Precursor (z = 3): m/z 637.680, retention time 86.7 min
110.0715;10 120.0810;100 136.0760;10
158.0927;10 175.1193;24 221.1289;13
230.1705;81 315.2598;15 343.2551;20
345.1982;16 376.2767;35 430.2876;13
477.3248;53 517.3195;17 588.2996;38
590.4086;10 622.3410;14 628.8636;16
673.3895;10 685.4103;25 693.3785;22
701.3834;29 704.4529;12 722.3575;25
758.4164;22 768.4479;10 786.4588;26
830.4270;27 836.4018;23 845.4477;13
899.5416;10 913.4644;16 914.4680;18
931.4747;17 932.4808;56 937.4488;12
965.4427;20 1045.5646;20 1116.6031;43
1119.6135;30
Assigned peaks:
F immonium: 120.0810
tag ion: 230.1705
b1: 345.1982
y1: 376.2767
y2: 477.3248
b3: 588.2996
y3: 590.4086
a4: 673.3895
b4: 701.3834
y4: 704.4529
b5: 830.4270
b6-H2O: 913.4644
b6-H2O isotope: 914.4680
b6: 931.4747
Leading candidate: [+229.1629]-DWGLETFENLTK[+229.1629]
Estimated probability: 99%
Close rivals: none found
Modified residues: a TMT 6/10/11-plex tag on the N-terminus and a TMT 6/10/11-plex tag on K12
Elemental formula: C82[13C]8H137N17[15N]2O26
Share of listed intensity explained: 47%
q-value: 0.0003
From protein: palmitoyl-protein hydrolase (Dmel\CG6567, Q9VGV9)
Position in protein: 180-191
Observed mass: 1910.018 Da
Residues the ladder does not order: W2-G3, F7-E8

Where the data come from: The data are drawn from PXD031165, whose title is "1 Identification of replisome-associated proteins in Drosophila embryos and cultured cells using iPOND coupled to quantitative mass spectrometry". The sample originates from Drosophila melanogaster. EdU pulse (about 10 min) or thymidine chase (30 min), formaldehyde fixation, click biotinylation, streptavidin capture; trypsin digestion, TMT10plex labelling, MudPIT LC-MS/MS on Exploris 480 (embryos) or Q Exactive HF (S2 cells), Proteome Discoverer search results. Experimental condition: extract: iPOND streptavidin pull-down of EdU-labelled nascent chromatin; multiplexed conditions: EdU pulse and thymidine chase replicates. The protein sample was treated with trypsin for digestion. Precursors were fragmented using HCD.